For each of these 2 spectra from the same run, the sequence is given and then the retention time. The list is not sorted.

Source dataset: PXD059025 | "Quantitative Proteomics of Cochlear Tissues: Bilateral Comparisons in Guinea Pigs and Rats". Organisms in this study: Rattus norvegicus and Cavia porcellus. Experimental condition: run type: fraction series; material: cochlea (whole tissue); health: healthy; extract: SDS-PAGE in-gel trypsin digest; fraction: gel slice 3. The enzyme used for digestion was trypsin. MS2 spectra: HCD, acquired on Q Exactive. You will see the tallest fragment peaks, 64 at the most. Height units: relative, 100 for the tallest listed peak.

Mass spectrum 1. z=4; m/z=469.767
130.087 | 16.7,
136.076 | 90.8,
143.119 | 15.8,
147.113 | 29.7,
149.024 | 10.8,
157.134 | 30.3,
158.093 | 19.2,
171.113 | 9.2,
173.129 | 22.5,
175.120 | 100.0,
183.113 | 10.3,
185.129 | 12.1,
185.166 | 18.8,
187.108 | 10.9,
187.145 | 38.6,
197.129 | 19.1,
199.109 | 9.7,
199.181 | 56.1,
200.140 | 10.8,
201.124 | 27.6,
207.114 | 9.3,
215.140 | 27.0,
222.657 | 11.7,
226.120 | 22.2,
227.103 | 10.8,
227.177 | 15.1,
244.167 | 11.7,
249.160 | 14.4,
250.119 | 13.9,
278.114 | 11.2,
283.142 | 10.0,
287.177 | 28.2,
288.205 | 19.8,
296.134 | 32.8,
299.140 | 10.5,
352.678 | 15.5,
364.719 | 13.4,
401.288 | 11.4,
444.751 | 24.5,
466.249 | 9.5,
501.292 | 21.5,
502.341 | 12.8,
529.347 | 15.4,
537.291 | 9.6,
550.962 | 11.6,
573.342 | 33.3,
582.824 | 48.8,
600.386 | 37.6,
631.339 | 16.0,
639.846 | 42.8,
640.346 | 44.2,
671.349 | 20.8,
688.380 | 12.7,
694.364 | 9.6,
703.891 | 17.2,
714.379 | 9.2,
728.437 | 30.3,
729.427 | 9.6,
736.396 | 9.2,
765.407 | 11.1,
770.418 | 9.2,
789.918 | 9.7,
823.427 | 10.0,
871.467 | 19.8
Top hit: ILAGDKNYITVDELRR
ID confidence: very high, 99%
Alternative assignments: none found
Fragment assignments: 136.076 Imm-Y; 157.134 LA-CO internal; 158.093 y1-NH3+; 173.129 TV-CO internal; 175.120 y1+; 183.113 TV-H2O internal; 185.129 LA internal; 187.145 IT-CO internal; 197.129 IT-H2O internal; 199.181 a2+; 201.124 TV internal; 215.140 IT internal; 222.657 y3++; 227.177 b2+; 250.119 NY-CO internal; 278.114 NY internal; 287.177 y4++; 444.751 y7++; 501.292 y8++; 582.824 y9++; 631.339 y10-NH3++; 639.846 y10++; 640.346 y10++ 13C; 671.349 y5-NH3+; 688.380 y5+; 703.891 y11++; 770.418 y6-NH3+; 789.918 y13++; 871.467 y7-NH3+
Recorded at 30.0 min

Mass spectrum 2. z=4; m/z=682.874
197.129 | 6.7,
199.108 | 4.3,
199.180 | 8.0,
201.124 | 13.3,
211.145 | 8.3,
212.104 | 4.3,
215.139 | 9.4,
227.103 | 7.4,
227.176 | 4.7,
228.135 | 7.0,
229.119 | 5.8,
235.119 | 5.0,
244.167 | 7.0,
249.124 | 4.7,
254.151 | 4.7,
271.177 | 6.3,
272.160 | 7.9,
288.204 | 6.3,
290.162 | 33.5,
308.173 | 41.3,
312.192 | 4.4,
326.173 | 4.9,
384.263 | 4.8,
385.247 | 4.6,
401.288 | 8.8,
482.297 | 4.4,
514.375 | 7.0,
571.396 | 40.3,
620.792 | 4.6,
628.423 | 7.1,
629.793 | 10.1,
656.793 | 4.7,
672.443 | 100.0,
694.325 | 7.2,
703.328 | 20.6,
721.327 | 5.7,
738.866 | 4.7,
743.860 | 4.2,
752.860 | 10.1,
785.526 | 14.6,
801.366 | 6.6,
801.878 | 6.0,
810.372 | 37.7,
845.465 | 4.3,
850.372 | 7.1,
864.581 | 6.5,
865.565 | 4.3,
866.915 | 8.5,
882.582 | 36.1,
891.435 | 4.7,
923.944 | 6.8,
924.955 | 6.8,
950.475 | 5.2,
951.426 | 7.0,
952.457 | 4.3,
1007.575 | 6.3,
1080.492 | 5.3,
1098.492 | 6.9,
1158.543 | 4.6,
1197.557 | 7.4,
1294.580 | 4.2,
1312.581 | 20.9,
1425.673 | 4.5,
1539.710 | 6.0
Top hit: GLHPNKEDHETFVDINPLTGIILR
ID confidence: very high, 99%
Alternative assignments: none found
Fragment assignments: 197.129 LT-H2O internal; 199.180 II-CO internal; 201.124 DI-CO internal; 211.145 PL internal; 212.104 PN internal; 215.139 LT internal; 227.176 II internal; 228.135 IN internal; 229.119 DI internal; 235.119 HP internal; 249.124 TF internal; 254.151 LTG-H2O internal; 271.177 y2-NH3+; 272.160 LTG internal; 288.204 y2+; 290.162 b3-H2O+; 308.173 b3+; 312.192 PLT internal; 384.263 y3-NH3+; 385.247 LTGI internal; 401.288 y3+; 482.297 PLTGI internal; 514.375 y4+; 571.396 y5+; 620.792 b11-H2O++; 629.793 b11++; 672.443 y6+; 694.325 b12-H2O++; 703.328 b12++; 721.327 PNKEDH internal; 743.860 b13-H2O++; 752.860 b13++; 785.526 y7+; 801.366 b14-H2O++; 810.372 b14++; 864.581 y8-H2O+; 865.565 y8-NH3+; 866.915 b15++; 882.582 y8+; 891.435 b8+; 923.944 b16++
Recorded at 39.8 min